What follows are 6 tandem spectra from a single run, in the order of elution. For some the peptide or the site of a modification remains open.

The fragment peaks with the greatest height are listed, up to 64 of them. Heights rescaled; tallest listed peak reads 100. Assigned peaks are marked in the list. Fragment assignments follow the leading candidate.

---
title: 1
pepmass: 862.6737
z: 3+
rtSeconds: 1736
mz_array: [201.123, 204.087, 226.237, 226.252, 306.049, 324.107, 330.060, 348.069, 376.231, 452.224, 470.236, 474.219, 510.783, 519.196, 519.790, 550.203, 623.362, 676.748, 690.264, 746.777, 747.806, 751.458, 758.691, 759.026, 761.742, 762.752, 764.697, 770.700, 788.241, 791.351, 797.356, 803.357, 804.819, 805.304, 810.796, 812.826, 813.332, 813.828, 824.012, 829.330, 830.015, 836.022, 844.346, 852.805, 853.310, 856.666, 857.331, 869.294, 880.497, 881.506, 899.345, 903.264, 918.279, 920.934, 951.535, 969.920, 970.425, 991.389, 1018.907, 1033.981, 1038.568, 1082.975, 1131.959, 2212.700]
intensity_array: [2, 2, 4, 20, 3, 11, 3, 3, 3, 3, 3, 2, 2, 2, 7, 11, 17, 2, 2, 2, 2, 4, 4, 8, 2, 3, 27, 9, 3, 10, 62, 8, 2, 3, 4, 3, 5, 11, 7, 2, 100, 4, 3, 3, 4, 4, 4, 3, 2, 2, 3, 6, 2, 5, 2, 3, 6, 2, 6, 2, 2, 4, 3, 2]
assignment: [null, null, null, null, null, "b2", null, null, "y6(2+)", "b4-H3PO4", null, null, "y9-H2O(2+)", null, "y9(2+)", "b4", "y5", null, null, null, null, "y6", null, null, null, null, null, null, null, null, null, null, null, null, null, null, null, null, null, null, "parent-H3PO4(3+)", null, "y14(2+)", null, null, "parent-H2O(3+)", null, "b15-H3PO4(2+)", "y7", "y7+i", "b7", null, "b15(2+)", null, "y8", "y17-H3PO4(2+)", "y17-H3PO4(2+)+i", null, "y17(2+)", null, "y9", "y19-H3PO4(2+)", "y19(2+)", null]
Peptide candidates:
1. RS[Phospho]PEPHDS[Phospho]S[Phospho]EADSAEKPTHIR, probability 75%

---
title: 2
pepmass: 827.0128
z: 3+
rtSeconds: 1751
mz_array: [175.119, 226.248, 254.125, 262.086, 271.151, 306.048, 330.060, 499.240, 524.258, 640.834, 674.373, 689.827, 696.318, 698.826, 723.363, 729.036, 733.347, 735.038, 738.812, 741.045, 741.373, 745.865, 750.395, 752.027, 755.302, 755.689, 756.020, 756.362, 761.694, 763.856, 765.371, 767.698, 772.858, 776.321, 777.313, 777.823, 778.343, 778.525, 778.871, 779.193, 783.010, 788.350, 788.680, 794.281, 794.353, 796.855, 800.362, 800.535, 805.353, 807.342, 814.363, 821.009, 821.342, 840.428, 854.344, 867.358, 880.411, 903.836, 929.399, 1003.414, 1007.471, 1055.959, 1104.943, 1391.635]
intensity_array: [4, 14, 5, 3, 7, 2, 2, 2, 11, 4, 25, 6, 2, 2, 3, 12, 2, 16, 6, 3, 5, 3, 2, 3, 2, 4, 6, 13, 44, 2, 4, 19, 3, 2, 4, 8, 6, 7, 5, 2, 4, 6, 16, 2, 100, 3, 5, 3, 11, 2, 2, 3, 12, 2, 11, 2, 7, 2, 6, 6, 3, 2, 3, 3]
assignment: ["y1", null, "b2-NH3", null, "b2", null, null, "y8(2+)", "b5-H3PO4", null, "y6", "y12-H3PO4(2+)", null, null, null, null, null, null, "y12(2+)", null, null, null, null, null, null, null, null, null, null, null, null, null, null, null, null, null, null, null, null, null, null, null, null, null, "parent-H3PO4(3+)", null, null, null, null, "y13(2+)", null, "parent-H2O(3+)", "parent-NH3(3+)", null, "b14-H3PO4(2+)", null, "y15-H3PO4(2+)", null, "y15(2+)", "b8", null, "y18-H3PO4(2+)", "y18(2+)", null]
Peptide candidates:
1. NRPSS[Phospho]PFHPSQS[Phospho]RS[Phospho]PPPHAR, probability 45%
2. NRPSS[Phospho]PFHPS[Phospho]QSRS[Phospho]PPPHAR, probability 40%
The peaks do not settle the modification site.

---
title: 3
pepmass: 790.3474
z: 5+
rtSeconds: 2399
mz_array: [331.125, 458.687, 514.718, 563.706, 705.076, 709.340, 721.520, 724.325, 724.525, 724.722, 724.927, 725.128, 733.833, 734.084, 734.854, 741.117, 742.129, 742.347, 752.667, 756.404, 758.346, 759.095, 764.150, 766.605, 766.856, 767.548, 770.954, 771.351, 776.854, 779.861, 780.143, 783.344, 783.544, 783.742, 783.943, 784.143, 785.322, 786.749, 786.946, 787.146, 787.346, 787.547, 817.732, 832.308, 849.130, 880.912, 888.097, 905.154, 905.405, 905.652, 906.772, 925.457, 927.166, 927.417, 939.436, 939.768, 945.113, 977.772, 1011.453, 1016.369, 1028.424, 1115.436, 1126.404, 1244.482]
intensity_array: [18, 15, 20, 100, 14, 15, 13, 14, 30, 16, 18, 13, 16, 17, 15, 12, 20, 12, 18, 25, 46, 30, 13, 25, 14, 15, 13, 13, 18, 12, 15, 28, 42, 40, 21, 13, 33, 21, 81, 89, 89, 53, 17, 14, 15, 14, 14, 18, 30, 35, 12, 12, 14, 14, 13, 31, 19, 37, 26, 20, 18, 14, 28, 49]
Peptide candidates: no confident match

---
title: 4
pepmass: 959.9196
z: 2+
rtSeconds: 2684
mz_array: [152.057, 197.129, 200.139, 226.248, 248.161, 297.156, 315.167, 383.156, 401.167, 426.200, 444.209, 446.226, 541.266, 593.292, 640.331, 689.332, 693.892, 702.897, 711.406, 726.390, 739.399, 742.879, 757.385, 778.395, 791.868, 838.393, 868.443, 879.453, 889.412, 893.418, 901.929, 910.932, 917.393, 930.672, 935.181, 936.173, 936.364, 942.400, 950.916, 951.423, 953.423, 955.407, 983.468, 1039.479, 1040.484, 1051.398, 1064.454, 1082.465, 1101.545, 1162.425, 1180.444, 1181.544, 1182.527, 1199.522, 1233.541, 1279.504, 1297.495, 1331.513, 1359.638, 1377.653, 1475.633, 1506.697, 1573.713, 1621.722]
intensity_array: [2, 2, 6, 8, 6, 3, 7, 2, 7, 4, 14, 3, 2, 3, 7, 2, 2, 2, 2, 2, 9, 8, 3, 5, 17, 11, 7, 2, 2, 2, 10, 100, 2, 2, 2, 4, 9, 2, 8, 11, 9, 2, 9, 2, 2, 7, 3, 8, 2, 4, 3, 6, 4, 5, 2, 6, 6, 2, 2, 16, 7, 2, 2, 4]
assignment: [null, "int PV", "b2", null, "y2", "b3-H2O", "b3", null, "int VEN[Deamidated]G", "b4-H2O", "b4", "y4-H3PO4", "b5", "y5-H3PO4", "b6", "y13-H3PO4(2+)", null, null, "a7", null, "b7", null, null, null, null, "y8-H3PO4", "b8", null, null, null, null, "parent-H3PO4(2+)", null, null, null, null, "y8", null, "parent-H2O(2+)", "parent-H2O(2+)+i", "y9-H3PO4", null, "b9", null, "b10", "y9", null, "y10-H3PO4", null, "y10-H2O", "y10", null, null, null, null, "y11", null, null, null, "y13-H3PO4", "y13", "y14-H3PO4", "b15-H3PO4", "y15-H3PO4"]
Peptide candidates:
1. AKDEPVVEN[Deamidated]GSTFS[Phospho]ETK, probability 90%

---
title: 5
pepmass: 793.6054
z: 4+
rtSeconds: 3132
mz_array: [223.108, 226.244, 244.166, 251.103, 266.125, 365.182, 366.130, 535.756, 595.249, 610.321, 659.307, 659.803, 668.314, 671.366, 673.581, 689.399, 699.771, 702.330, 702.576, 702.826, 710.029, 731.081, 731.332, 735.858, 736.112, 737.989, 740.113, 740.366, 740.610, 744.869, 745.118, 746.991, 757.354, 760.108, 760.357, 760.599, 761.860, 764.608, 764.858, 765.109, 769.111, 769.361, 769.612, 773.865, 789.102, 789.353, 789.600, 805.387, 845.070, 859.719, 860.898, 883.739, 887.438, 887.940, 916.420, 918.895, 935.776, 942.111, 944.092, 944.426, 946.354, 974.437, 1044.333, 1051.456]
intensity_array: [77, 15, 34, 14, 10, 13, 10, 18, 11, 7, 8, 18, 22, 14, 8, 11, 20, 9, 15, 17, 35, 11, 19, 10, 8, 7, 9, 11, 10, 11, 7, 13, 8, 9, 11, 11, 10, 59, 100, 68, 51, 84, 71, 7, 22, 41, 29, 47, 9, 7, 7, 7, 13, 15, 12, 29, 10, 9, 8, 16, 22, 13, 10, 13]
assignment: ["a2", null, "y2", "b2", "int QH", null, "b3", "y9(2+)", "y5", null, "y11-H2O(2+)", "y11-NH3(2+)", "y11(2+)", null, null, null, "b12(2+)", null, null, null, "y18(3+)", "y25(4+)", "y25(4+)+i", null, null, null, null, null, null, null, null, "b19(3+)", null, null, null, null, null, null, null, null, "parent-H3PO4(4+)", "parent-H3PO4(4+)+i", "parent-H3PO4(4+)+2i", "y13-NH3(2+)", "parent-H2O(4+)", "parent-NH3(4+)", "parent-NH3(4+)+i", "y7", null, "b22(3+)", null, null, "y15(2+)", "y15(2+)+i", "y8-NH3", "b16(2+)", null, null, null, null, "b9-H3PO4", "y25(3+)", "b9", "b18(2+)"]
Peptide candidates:
1. SYN[Deamidated]GT[Phospho]DHSTPTRPIIDQHHQPLPS[Phospho]SPK, probability 75%

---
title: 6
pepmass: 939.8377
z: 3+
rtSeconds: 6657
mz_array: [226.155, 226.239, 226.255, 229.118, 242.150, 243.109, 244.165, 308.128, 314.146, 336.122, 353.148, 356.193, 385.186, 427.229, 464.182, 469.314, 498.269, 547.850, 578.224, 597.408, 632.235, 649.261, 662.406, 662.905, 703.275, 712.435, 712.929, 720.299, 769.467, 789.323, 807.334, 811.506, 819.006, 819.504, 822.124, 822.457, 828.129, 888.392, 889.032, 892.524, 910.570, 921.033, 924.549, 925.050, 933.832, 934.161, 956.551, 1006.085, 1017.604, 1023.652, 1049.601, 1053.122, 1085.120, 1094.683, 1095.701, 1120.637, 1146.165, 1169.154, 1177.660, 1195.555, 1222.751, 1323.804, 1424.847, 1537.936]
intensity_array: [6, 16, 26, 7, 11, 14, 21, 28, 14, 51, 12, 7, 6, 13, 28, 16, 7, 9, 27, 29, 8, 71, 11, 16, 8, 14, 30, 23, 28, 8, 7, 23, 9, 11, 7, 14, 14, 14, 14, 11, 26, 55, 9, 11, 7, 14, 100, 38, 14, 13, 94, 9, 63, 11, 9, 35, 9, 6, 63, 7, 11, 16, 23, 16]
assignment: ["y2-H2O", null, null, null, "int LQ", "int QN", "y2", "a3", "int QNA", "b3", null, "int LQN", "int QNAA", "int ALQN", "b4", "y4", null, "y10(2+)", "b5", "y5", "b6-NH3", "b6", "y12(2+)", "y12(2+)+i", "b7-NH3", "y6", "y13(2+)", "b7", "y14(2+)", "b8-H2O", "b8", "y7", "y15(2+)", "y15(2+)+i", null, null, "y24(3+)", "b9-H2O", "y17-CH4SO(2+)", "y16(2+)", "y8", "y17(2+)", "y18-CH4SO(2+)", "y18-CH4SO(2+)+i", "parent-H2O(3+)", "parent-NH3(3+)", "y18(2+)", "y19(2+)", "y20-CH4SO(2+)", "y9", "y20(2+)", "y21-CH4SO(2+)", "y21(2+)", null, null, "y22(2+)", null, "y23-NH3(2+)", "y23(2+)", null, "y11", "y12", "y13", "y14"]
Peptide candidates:
1. C[Trioxidation]ALQNAASVAGM[Oxidation]VLTTQAIVVDKPKPK, probability 85%

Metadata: Sample source (organism): Arabidopsis thaliana. Sample details: strain: Col-0; genotype: wild type; material: shoot; treatment: abscisic acid (ABA); dose: 50 µM; time: 90 min; extract: phosphopeptide enrichment (HAMMOC). Proteins were digested with trypsin. The instrument in this experiment was Q Exactive; ions were fragmented by HCD.